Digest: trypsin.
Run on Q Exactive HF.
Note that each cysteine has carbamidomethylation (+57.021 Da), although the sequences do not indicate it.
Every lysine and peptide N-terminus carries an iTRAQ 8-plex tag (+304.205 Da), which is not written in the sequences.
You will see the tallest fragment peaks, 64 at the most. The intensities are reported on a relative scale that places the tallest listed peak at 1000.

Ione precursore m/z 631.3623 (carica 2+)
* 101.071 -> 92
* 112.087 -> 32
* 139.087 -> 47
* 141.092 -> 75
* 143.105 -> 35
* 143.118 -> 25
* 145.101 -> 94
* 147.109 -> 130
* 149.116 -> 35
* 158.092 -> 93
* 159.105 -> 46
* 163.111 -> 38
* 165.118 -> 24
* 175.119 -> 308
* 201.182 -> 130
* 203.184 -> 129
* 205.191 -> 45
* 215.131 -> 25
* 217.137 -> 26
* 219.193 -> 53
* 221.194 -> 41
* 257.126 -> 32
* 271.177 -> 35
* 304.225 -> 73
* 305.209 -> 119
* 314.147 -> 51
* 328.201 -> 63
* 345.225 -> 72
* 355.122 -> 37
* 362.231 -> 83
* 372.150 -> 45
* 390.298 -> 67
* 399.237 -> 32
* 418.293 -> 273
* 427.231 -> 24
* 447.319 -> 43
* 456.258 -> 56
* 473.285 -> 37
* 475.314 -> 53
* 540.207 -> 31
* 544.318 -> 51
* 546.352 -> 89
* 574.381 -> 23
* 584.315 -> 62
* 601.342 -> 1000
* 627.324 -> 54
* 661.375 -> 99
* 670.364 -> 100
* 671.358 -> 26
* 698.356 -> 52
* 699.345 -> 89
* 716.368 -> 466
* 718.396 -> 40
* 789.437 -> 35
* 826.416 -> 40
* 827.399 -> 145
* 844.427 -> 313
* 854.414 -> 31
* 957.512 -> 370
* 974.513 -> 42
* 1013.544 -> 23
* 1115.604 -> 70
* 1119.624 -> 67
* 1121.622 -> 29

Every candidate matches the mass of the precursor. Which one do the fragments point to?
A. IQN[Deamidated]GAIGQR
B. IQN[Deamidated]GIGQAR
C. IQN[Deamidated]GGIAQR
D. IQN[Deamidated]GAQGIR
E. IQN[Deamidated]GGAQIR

IQN[Deamidated]GAQGIR (D). b and y ions matched: 11 for A, 9 for B, 9 for C, 13 for D and 10 for E.

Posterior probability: 99%
Peak assignments:
mz,ion
101.071,imm Q
112.087,imm R-NH3
158.092,y1-NH3
175.119,y1
257.126,internal GAQ
271.177,y2-NH3
305.209,cleaved tag
314.147,internal GAQG
328.201,y3-NH3
345.225,y3
372.150,internal QN[Deamidated]GA
390.298,a1
418.293,b1
456.258,y4-NH3
473.285,y4
544.318,y5
546.352,b2
584.315,y6-NH3
601.342,y6
661.375,b3
699.345,y7-NH3
716.368,y7
718.396,b4
789.437,b5
827.399,y8-NH3
844.427,y8
957.512,b7-NH3
974.513,b7